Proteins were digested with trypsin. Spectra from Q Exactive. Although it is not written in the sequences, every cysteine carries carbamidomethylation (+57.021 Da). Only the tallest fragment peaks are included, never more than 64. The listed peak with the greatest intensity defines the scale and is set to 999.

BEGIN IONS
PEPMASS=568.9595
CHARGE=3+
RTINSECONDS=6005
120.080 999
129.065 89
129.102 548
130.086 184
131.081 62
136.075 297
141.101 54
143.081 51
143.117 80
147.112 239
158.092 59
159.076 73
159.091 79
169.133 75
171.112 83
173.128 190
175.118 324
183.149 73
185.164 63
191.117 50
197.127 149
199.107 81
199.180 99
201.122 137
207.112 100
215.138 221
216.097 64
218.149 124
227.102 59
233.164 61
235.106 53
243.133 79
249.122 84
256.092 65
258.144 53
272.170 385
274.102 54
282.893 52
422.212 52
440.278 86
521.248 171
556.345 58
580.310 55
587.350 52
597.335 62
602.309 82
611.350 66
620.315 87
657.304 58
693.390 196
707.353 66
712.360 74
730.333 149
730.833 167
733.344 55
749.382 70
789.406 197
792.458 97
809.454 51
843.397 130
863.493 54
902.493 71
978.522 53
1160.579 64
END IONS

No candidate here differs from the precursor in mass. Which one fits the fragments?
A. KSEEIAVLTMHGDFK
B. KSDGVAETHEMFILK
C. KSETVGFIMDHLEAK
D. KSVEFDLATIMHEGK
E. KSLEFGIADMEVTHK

Answer: C (KSETVGFIMDHLEAK).

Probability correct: 99%
Peak assignments: 120.08 (Imm-F), 129.10 (y1-18), 130.09 (y1-17), 147.11 (y1), 199.11 (b2-17), 201.12 (y2-17), 218.15 (y2), 258.14 (int. TVG), 422.21 (y7(2+)), 580.31 (y5-17), 597.34 (y5), 602.31 (b6), 712.36 (y6), 749.38 (b7), 843.40 (y7), 1160.58 (y10)